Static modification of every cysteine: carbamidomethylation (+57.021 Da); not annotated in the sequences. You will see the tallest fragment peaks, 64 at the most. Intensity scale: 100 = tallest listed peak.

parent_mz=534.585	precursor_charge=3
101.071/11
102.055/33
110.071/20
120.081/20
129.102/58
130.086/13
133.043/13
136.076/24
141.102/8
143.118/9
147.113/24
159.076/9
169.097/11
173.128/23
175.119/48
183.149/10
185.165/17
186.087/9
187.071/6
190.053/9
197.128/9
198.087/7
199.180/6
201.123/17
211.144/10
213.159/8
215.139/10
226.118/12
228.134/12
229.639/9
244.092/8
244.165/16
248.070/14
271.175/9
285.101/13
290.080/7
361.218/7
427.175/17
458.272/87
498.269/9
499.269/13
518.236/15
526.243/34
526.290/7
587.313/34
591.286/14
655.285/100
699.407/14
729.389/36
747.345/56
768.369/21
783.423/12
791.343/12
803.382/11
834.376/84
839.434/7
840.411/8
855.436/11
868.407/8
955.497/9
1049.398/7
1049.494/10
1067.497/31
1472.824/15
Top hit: HM[Oxidation]AAVEISCEPSVR (prob. 99%)
Modified residues: oxidation on M2
Formula: C65H108N20O23S2
Theoretical neutral mass: 1600.7338 Da
Matched intensity: 53%
Cleavages seen: 10 of 13
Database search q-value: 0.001
Order not fixed by the main ion series: H1-M2, S12-V13
Explained peaks: 655.285 b(6), 458.272 y(4), 834.376 y(7), 747.345 y(6), 175.119 y(1), 587.313 y(5), 526.243 b(5), 102.055 imm E, 173.128 internal-IS-CO, 768.369 b(7), 110.071 imm H, 427.175 b(4), 201.123 internal-IS, 248.070 internal-SC, 591.286 b(6)-CH4SO, 285.101 b(2), 133.043 imm C(cam), 229.639 y(4)^2, 290.080 internal-CE, 361.218 y(3)

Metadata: The biological material was derived from Nicotiana benthamiana. The study isolates plant Cajal bodies from Nicotiana benthamiana leaves by fluorescence-activated nuclei and particle sorting of coilin-GFP-labelled particles and profiles them by label-free proteomics against nuclear input and negative-control samples. TurboID proximity labelling with Cajal body proteins as baits, against free TurboID, complements the isolated proteome. The deposited runs are search-engine peak list partitions, each pooling spectra from all samples of one experiment. The enzyme used for digestion was trypsin. Fragment m/z values are singly charged equivalents where a charge could be assigned, and as recorded otherwise.